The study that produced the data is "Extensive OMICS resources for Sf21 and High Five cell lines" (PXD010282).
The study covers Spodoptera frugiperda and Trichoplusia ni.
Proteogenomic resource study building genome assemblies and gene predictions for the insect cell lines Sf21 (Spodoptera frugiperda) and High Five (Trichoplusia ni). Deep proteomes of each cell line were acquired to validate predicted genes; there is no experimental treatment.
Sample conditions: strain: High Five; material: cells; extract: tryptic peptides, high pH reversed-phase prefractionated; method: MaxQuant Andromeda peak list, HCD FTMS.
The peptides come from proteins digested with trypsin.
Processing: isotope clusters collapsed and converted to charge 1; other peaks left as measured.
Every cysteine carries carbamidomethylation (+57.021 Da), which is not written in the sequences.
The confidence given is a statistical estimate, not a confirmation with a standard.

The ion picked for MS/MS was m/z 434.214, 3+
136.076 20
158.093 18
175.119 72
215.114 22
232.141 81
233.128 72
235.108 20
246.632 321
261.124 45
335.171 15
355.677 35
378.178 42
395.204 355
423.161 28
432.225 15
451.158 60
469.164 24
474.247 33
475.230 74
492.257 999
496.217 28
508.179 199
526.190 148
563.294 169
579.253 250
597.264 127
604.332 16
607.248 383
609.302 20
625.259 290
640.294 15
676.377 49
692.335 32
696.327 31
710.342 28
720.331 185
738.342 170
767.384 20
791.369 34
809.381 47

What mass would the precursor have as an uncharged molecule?
The m/z less the proton mass (1.00728), all multiplied by 3, is 1299.620 Da.

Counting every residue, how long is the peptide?
12 residues long.

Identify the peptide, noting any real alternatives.
1. ESDHGVLAPYGR (prob. 0.99)

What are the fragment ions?
175.119 = y1 +R, 232.141 = y2 +G, 395.204 = y3 +Y, 492.257 = y4 +P, 246.632 = y4++, 563.294 = y5 +A, 676.377 = y6 +L, 469.164 = b4, 526.190 = b5 +G, 625.259 = b6 +V, 738.342 = b7 +L, 809.381 = b8 +A, 158.093 = y1-NH3, 215.114 = y2-NH3, 378.178 = y3-NH3, 474.247 = y4-H2O, 475.230 = y4-NH3, 451.158 = b4-H2O, 508.179 = b5-H2O, 607.248 = b6-H2O, 720.331 = b7-H2O, 791.369 = b8-H2O, 597.264 = a6, 233.128 = int(PY-CO), 261.124 = int(PY), 136.076 = imm Y

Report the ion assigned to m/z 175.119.
m/z 175.119 corresponds to y1, i.e. the last residue (R), charge 1+.

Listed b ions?
b4, b5, b6, b7 and b8.

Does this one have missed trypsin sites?
Zero missed sites.